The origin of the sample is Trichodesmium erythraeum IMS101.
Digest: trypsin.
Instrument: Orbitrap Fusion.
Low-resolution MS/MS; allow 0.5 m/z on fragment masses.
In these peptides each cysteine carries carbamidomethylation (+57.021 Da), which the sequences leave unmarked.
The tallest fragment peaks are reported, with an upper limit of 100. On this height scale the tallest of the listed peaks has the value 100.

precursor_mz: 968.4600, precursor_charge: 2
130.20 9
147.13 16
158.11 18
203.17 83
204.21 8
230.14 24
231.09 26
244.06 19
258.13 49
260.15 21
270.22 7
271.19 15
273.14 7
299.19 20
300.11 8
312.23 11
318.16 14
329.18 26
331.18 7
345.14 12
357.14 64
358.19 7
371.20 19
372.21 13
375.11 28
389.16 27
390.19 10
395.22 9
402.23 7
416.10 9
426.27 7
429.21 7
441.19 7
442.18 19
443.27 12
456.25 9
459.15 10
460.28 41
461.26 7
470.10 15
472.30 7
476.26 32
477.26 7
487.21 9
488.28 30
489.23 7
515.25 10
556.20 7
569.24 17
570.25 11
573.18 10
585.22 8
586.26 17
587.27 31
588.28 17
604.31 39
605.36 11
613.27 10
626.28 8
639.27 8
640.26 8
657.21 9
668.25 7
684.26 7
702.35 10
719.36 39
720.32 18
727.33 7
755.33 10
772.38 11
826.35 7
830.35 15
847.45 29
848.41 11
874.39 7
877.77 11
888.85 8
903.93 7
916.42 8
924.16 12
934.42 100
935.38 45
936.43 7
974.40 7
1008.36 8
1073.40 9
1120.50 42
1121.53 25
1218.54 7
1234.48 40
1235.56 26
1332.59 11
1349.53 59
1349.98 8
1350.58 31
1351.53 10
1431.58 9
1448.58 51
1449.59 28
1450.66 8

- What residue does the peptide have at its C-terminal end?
  Lysine, i.e. K.

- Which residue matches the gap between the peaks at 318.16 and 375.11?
  The distance between the peaks is 56.95, which fits the residue mass of glycine (G), 57.02.

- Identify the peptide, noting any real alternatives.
  MVSGIVDNWSQDQSEIK
Probability: 0.99

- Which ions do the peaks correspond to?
  y1 (147.13) | a2 (203.17) | b2 (231.09) | y2 (260.15) | b3 (318.16) | b4-H2O (357.14) | b4-H2O M+1 (358.19) | y3-H2O (371.20) | b4 (375.11) | y3 (389.16) | y4 (476.26) | y4 M+1 (477.26) | b5 (488.28) | b5 M+1 (489.23) | b6-H2O (569.24) | y5-H2O (586.26) | b6 (587.27) | y5 (604.31) | y5 M+1 (605.36) | b7-H2O (684.26) | b7 (702.35) | y6 (719.36) | y6 M+1 (720.32) | y7-NH3 (830.35) | y7 (847.45) | y7 M+1 (848.41) | y8-H2O (916.42) | y8 (934.42) | y8 M+1 (935.38) | a9 (974.40) | y9 (1120.50) | y9 M+1 (1121.53) | y10 (1234.48) | y10 M+1 (1235.56) | b12 (1332.59) | y11 (1349.53) | y12-NH3 (1431.58) | y12 (1448.58) | y12 M+1 (1449.59)

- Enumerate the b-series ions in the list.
  b2, b3, b4, b5, b6, b7 and b12.